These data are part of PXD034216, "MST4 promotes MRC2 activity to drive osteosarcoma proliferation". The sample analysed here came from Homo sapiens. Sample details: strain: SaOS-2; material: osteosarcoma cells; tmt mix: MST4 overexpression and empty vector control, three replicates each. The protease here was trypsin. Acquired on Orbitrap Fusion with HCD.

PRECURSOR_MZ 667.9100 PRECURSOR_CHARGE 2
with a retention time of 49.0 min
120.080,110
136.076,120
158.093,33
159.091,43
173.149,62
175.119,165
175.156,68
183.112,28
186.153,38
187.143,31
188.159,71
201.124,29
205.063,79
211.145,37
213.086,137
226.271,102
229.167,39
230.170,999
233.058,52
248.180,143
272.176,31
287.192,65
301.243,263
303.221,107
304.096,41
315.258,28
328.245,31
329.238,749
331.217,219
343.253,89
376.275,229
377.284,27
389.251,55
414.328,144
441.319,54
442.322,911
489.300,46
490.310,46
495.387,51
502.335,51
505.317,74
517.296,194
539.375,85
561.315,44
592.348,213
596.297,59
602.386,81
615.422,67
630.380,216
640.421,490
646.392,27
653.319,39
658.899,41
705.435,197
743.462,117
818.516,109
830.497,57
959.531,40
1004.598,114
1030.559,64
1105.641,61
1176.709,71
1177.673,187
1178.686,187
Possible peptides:
1. (+229.16)-TWLLSEK(+229.16) (99%)
PTMs: a TMT 6/10/11-plex tag on the N-terminus and a TMT 6/10/11-plex tag on K7
Molecular formula: C57[13C]8H105N11[15N]2O16
Calculated monoisotopic mass: 1333.8011 Da
Precursor mass error: +3.2 ppm
Explained intensity: 37%
Bonds covered: 6 of 6
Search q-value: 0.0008
Protein: Protein kish-B (TMEM167B, Q9NRX6)
Protein positions: 32-38
Organism: Homo sapiens
Observed mass: 1333.805 Da
Residues whose order the peaks leave open: none
What each peak is: 159.091 [immonium W], 230.170 [intact tag], 303.221 [a(1)], 331.217 [b(1)], 376.275 [y(1)], 489.300 [a(2)], 505.317 [y(2)], 517.296 [b(2)], 592.348 [y(3)], 602.386 [a(3)], 630.380 [b(3)], 658.899 [precursor-H2O++], 705.435 [y(4)], 743.462 [b(4)], 818.516 [y(5)], 830.497 [b(5)], 959.531 [b(6)], 1004.598 [y(6)]